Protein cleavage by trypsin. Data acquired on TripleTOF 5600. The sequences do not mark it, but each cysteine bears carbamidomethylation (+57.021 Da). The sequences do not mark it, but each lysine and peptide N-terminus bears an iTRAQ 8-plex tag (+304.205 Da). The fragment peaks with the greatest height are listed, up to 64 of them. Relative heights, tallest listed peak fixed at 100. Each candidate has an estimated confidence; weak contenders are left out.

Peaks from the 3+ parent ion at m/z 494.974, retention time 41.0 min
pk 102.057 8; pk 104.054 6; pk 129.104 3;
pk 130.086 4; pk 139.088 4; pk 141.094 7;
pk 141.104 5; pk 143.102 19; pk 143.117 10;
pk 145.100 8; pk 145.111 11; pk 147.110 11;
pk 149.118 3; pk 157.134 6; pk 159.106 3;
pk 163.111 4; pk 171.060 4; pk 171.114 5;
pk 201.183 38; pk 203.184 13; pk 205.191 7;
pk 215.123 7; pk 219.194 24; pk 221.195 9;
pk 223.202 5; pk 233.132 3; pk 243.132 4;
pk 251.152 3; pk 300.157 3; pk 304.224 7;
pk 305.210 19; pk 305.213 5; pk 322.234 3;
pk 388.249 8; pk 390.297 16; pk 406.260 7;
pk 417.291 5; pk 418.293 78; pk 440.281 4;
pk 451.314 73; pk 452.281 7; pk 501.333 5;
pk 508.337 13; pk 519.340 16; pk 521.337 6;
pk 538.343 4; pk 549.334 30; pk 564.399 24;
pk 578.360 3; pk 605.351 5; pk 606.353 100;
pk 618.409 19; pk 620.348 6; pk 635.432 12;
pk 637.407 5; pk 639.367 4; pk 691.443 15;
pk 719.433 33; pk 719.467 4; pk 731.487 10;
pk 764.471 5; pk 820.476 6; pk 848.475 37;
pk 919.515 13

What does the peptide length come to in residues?
It has 8 residues.

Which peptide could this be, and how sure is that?
LMGLEALK - very high

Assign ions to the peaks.
b3: 606.35
b1: 418.29
y1: 451.31
b5: 848.48
b4: 719.43
b2: 549.33
y2: 564.40
y3-NH3: 618.41
cleaved tag: 305.21
a1: 390.30
a4: 691.44
b6: 919.52
y3: 635.43
a2: 521.34
imm M: 104.05
y4: 764.47
LE internal: 243.13
a3: 578.36

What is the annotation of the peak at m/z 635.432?
The ion y3 accounts for m/z 635.432: the last 3 residues (ALK), charge 1+.

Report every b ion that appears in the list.
b1, b2, b3, b4, b5 and b6.

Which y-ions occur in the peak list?
y1, y2, y3 and y4.

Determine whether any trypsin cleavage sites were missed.
There are none.